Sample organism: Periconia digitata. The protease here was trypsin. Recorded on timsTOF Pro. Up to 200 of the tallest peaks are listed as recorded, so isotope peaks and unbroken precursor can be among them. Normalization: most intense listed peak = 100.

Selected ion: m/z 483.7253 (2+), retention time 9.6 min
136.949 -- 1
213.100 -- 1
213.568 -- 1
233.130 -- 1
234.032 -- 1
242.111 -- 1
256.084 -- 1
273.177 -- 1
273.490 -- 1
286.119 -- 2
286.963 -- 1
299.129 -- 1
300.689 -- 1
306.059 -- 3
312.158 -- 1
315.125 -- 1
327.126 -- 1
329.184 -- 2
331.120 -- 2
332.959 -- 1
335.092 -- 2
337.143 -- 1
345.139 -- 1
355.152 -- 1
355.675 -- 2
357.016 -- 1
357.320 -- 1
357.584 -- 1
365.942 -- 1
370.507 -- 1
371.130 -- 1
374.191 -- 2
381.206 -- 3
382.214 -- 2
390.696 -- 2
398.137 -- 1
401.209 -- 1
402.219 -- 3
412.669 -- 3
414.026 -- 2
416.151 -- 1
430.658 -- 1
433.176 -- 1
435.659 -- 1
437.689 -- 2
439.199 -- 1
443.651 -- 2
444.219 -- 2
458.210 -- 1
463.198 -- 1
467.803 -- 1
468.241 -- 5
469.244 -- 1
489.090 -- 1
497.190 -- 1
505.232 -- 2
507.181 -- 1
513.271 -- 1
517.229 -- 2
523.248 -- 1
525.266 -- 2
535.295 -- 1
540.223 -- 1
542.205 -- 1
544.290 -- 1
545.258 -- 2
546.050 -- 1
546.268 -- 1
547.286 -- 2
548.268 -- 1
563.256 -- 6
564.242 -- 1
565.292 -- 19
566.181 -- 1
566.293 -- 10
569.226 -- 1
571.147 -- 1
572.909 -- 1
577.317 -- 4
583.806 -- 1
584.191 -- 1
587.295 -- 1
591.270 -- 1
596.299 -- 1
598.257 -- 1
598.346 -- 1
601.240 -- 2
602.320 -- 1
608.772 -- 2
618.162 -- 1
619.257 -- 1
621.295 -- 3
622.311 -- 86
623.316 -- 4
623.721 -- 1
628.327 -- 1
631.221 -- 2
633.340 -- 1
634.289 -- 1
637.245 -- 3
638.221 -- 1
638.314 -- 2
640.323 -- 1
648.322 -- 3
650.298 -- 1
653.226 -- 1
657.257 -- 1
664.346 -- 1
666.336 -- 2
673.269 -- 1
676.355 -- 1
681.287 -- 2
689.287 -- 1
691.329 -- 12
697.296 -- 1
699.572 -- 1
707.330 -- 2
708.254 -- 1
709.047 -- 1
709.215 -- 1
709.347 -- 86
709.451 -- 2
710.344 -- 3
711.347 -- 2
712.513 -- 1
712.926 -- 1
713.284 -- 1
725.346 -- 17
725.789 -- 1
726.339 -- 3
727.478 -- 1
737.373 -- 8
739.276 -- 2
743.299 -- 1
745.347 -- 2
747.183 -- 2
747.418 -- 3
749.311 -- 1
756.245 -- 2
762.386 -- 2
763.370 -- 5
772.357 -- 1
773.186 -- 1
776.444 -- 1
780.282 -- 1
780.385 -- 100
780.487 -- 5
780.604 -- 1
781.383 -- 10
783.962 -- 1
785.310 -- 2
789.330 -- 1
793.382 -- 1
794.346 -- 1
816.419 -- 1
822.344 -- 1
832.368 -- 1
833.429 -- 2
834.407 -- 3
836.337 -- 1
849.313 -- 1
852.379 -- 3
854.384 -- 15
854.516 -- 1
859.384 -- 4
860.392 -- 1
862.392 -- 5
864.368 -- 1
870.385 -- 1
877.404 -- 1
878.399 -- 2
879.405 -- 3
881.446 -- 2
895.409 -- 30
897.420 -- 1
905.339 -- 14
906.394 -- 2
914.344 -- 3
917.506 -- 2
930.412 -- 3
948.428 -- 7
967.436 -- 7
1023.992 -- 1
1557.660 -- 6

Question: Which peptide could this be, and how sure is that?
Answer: ADASGPSSFK - 0.99

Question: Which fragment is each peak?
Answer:
242.11 int. SGP
327.13 b4-H2O
331.12 int. DASG
345.14 b4
381.21 y3
390.70 y8++
439.20 y9-H2O++
468.24 y4
469.24 y4 iso1
547.29 y5-H2O
548.27 y5-NH3
565.29 y5
566.29 y5 iso1
622.31 y6
623.32 y6 iso1
673.27 b8
691.33 y7-H2O
709.35 y7
710.34 y7 iso1
711.35 y7 iso2
762.39 y8-H2O
763.37 y8-NH3
780.39 y8
781.38 y8 iso1
877.40 y9-H2O
895.41 y9